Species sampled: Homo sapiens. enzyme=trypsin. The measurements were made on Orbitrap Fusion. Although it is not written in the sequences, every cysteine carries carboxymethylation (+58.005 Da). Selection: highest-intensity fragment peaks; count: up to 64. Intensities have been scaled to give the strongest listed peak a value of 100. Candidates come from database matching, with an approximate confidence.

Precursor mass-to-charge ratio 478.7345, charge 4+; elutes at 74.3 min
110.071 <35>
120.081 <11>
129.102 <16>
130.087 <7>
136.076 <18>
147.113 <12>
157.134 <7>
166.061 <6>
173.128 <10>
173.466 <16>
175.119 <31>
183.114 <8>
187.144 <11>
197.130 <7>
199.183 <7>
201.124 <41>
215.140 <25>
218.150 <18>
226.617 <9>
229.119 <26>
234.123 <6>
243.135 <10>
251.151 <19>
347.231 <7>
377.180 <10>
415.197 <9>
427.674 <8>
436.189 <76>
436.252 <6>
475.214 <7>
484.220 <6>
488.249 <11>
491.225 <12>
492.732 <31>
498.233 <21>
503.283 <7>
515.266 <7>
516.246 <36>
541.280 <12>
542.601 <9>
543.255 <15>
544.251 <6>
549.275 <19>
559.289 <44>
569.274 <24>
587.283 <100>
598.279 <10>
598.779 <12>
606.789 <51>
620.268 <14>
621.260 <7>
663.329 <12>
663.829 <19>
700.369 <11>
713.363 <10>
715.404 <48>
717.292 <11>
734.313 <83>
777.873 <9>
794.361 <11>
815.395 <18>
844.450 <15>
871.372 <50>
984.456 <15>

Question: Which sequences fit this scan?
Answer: ERETALDILHNENSDR (confidence 0.99)

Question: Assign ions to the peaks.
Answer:
175.119,y1
377.180,y3
491.225,y4
620.268,y5
734.313,y6
871.372,y7
436.189,y7²⁺
984.456,y8
492.732,y8²⁺
549.275,y9²⁺
606.789,y10²⁺
663.329,y11²⁺
415.197,b3
516.246,b4
587.283,b5
700.369,b6
815.395,b7
717.292,y6-NH3
427.674,y7-NH3²⁺
484.220,y8-NH3²⁺
598.279,y10-NH3²⁺
498.233,b4-H2O
569.274,b5-H2O
488.249,a4
559.289,a5
201.124,int. LD-CO
229.119,int. LD
251.151,int. LH
110.071,imm H
598.779,y10-NH3²⁺+i
663.829,y11²⁺+i

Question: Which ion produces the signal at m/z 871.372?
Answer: The peak at m/z 871.372 is the ion y7, which here means the last 7 residues (HNENSDR), charge 1+.

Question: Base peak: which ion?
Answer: The annotation at m/z 587.283 is b5, which stands for the first 5 residues (ERETA), charge 1+.